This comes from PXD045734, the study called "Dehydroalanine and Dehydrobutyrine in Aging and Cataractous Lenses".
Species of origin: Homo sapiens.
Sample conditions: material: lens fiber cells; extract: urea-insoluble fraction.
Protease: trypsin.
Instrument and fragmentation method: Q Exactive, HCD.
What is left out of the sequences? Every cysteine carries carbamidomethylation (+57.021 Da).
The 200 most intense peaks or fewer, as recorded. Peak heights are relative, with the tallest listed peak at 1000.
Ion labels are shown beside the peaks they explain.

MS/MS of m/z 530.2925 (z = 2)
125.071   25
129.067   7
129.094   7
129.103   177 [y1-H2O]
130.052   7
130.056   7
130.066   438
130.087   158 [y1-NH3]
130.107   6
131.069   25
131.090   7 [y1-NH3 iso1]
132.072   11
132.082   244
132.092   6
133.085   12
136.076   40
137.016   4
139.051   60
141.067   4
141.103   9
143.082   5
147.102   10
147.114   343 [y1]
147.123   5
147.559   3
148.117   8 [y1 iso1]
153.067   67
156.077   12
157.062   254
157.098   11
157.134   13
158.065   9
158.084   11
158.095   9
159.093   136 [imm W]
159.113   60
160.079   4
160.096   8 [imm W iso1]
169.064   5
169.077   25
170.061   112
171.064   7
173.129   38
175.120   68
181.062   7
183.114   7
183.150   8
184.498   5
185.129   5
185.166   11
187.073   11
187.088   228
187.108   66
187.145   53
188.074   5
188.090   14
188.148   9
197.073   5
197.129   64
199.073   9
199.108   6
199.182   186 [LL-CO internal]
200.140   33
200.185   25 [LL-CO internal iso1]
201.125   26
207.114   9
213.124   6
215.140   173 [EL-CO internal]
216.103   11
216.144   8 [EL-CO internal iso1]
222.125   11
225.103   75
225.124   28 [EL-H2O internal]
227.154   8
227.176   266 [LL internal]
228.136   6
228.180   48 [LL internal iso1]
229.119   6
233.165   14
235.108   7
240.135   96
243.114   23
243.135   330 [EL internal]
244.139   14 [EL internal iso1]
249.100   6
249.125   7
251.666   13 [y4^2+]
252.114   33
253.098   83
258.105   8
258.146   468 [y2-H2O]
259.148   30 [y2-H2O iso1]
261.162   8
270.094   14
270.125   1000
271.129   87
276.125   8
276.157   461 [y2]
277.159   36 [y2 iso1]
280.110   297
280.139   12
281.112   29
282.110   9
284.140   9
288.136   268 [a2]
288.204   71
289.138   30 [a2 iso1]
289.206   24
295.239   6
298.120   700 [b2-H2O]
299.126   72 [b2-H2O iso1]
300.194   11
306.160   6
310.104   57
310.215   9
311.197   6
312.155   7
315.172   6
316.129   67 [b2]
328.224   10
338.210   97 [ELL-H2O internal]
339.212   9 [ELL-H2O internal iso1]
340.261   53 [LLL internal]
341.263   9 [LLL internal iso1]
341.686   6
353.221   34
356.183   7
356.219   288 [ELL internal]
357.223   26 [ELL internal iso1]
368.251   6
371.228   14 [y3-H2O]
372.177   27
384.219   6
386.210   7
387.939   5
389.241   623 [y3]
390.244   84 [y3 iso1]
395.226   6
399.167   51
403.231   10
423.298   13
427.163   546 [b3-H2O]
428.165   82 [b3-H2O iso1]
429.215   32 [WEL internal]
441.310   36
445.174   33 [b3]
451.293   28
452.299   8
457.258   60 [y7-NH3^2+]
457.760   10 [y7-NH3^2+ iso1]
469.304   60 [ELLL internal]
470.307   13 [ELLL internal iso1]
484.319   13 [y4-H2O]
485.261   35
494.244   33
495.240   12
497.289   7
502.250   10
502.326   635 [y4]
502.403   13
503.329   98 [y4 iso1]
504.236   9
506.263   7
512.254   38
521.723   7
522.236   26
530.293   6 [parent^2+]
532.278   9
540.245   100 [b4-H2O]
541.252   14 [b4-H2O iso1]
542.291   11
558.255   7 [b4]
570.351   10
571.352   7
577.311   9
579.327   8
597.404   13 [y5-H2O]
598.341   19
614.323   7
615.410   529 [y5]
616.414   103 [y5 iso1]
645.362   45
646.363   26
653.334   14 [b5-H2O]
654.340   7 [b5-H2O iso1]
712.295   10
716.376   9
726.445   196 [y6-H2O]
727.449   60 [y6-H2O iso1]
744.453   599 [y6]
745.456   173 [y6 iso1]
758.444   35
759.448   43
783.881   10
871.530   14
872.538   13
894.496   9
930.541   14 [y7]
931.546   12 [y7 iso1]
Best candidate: Q(+0.98)WELLLEK
Estimated confidence: 99%
Mods: deamidation on Q1; Molecular formula: C50H78N10O15; Calculated monoisotopic mass: 1058.5648 Da; Precursor error: +5.3 ppm; Explained intensity: 63%; Bond coverage: 7 of 7; Neutral mass: 1058.570 Da